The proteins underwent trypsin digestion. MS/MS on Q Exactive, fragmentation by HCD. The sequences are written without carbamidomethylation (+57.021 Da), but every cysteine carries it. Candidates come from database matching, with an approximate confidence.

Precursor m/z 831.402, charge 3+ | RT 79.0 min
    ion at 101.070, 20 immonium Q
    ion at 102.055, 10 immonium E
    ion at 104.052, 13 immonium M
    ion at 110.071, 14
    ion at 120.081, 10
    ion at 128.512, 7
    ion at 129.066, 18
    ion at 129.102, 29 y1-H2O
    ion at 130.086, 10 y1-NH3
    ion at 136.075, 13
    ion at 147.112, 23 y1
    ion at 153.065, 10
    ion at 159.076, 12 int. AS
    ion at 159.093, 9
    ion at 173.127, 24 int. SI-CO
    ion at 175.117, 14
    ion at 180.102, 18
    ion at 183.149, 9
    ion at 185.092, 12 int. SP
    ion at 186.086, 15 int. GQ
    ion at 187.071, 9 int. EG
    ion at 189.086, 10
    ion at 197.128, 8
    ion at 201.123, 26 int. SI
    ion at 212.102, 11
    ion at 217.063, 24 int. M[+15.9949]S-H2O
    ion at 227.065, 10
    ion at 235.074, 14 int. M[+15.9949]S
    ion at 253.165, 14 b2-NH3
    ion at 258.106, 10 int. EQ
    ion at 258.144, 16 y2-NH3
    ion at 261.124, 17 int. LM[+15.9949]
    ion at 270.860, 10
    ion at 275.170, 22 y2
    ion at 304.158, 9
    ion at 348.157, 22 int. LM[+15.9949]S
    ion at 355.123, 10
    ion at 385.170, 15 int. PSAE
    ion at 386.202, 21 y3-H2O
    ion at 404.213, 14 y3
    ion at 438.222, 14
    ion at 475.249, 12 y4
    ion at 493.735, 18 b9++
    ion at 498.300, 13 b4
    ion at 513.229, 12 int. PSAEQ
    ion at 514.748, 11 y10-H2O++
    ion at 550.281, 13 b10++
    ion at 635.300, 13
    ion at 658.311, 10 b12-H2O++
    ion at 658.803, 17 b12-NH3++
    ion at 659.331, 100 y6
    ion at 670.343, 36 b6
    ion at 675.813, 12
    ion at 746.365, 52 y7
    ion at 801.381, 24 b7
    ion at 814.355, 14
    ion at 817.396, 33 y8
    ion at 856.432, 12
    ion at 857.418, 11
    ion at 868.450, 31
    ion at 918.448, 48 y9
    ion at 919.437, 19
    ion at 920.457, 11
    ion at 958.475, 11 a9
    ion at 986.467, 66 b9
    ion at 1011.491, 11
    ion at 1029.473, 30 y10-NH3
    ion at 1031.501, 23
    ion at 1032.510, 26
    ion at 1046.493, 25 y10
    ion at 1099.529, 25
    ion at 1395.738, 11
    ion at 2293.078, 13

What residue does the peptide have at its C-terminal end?
Lysine [K].

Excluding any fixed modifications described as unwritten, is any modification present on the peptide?
Yes. Modification entry: oxidation on M11.

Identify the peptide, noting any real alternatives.
IRVEGDMGQLM[+15.9949]SIQTASPSAEQK
Confidence: 99%

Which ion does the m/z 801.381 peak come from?
You are looking at b7 at m/z 801.381, which corresponds to the first 7 residues (IRVEGDM), charge 1+.

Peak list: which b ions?
b4, b6, b7, b9 and b10.

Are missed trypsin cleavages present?
1, located after R2.

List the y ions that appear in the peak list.
y1, y2, y3, y4, y6, y7, y8, y9 and y10.